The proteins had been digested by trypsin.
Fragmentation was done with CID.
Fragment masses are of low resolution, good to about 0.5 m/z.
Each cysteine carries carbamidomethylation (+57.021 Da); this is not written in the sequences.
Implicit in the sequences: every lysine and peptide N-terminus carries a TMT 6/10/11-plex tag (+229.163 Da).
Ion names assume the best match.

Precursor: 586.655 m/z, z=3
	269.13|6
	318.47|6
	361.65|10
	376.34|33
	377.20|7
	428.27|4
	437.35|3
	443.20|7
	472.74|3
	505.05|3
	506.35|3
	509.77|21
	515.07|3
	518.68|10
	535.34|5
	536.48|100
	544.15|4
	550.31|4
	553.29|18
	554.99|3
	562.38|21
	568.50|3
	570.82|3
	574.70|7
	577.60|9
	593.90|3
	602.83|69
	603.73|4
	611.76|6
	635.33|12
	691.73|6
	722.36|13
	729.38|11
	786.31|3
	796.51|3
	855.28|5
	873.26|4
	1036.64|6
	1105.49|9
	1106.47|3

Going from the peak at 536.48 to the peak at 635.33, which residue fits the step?
Observed difference: 98.85. Matching residue: valine (V). Residue mass: 99.07.

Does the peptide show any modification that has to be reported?
No, there is none to report.

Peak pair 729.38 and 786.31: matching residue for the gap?
Subtraction gives 56.93, which matches the residue mass of glycine (G) (57.02).

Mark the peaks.
376.34 [y1 +K] | 536.48 [y2 +C] | 635.33 [y3 +V] | 722.36 [y4 +S] | 361.65 [y4++] | 729.38 [b5] | 786.31 [b6 +G] | 437.35 [b7++ +S] | 1036.64 [b8 +Y] | 518.68 [b8++] | 562.38 [b9++ +S] | 611.76 [b10++ +V] | 506.35 [y7-H2O++] | 428.27 [b7-H2O++] | 509.77 [b8-H2O++] | 1105.49 [b9-H2O] | 553.29 [b9-H2O++] | 602.83 [b10-H2O++] | 377.20 [y1 isotope] | 1106.47 [b9-H2O isotope]

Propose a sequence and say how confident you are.
ETIGVGSYSVCK [confident, 99%]